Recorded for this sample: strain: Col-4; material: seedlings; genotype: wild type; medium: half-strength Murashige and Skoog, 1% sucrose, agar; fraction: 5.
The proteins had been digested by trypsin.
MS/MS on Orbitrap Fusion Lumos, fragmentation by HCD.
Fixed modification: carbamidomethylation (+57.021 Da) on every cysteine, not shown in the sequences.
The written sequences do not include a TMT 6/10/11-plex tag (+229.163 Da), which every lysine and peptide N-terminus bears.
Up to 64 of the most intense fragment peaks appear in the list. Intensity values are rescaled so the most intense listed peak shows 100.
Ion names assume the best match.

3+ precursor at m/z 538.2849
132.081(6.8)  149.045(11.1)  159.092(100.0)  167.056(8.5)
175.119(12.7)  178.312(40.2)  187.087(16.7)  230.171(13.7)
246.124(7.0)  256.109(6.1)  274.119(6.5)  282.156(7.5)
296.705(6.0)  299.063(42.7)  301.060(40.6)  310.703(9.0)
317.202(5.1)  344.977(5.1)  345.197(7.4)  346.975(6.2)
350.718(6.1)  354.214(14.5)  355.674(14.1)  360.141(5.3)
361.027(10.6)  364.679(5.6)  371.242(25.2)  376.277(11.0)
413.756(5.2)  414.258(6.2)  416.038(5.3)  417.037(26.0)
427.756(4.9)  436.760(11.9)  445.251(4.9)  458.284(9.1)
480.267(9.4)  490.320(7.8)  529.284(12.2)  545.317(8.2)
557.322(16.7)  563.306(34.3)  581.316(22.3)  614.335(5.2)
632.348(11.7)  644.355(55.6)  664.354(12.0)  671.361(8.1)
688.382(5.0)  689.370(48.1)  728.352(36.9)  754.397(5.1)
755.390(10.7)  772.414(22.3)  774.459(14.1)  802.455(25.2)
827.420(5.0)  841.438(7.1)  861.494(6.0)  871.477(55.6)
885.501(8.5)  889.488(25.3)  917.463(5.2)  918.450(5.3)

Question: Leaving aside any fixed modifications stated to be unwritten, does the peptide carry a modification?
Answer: Yes. Mods: oxidation on M4.

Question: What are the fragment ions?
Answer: [(175.12, "y1"), (371.24, "y3"), (557.32, "y4"), (644.36, "y5"), (772.41, "y6"), (885.50, "y7"), (317.20, "b1"), (480.27, "b2"), (581.32, "b3"), (728.35, "b4"), (841.44, "b5"), (354.21, "y3-17"), (754.40, "y6-18"), (755.39, "y6-17"), (563.31, "b3-18"), (664.35, "b4-64"), (159.09, "immonium W"), (230.17, "tag ion")]

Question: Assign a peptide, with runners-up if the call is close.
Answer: SYTM[Oxidation]LQSWPVR, 99%